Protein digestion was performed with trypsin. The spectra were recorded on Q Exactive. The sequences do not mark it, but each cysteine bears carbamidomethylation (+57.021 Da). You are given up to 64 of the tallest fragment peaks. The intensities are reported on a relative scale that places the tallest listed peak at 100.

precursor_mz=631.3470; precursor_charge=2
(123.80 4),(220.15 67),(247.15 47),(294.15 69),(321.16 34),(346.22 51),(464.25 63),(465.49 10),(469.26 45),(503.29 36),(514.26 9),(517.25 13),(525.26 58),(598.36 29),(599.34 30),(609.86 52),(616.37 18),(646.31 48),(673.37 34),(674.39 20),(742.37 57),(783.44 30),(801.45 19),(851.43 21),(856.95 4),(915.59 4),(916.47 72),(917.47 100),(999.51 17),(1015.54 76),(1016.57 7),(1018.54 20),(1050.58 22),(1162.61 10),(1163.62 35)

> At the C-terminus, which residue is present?
Lysine (K)

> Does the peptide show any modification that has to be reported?
None.

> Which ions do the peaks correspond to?
y4 at 503.29, y5 +L at 616.37, y7 +QG at 801.45, y8 +D at 916.47, y9 +V at 1015.54, y10 +F at 1162.61, b3 +VFV at 346.22, b6 +DQG at 646.31, y5-H2O at 598.36, y5-NH3 at 599.34, y7-H2O at 783.44, b7-NH3 at 742.37

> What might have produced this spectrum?
VFVDQGLDQLK - high